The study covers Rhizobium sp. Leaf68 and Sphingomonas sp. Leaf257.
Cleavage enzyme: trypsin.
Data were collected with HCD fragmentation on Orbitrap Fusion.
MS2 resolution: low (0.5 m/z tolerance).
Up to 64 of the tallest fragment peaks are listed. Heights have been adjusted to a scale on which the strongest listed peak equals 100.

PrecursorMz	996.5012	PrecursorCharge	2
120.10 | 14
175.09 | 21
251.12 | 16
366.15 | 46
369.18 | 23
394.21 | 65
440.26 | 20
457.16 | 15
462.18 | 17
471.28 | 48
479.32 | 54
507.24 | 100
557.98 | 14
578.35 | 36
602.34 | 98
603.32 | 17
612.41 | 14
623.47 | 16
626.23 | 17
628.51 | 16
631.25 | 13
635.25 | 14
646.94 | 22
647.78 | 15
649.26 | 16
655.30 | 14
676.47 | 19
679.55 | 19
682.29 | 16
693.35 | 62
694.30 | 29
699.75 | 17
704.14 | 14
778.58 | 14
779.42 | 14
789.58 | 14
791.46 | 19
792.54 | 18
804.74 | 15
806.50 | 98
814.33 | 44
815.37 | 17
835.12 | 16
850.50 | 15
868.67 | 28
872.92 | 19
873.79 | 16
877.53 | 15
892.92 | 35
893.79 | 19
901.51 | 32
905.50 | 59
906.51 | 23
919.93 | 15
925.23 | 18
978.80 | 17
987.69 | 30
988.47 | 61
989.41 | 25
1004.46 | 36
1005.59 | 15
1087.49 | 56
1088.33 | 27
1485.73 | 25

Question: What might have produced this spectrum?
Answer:
1) AGQHIADLVVSSPDMPAQR	almost certain, 99%

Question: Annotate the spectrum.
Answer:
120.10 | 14 [unknown]
175.09 | 21 [y1]
251.12 | 16 [unknown]
366.15 | 46 [unknown]
369.18 | 23 [unknown]
394.21 | 65 [b4]
440.26 | 20 [unknown]
457.16 | 15 [unknown]
462.18 | 17 [unknown]
471.28 | 48 [y4]
479.32 | 54 [a5]
507.24 | 100 [b5]
557.98 | 14 [unknown]
578.35 | 36 [b6]
602.34 | 98 [y5]
603.32 | 17 [y5 iso1]
612.41 | 14 [unknown]
623.47 | 16 [unknown]
626.23 | 17 [unknown]
628.51 | 16 [unknown]
631.25 | 13 [unknown]
635.25 | 14 [unknown]
646.94 | 22 [unknown]
647.78 | 15 [unknown]
649.26 | 16 [unknown]
655.30 | 14 [unknown]
676.47 | 19 [b7-NH3]
679.55 | 19 [unknown]
682.29 | 16 [unknown]
693.35 | 62 [b7]
694.30 | 29 [b7 iso1]
699.75 | 17 [unknown]
704.14 | 14 [unknown]
778.58 | 14 [unknown]
779.42 | 14 [unknown]
789.58 | 14 [unknown]
791.46 | 19 [unknown]
792.54 | 18 [unknown]
804.74 | 15 [unknown]
806.50 | 98 [b8]
814.33 | 44 [y7]
815.37 | 17 [y7 iso1]
835.12 | 16 [unknown]
850.50 | 15 [unknown]
868.67 | 28 [y16^2]
872.92 | 19 [unknown]
873.79 | 16 [unknown]
877.53 | 15 [a9]
892.92 | 35 [unknown]
893.79 | 19 [unknown]
901.51 | 32 [y8]
905.50 | 59 [b9]
906.51 | 23 [b9 iso1]
919.93 | 15 [unknown]
925.23 | 18 [unknown]
978.80 | 17 [unknown]
987.69 | 30 [parent-H2O^2]
988.47 | 61 [y9]
989.41 | 25 [y9 iso1]
1004.46 | 36 [b10]
1005.59 | 15 [b10 iso1]
1087.49 | 56 [y10]
1088.33 | 27 [y10 iso1]
1485.73 | 25 [y14]

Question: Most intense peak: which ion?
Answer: You are looking at b5 at m/z 507.24, which corresponds to the first 5 residues (AGQHI), charge 1+.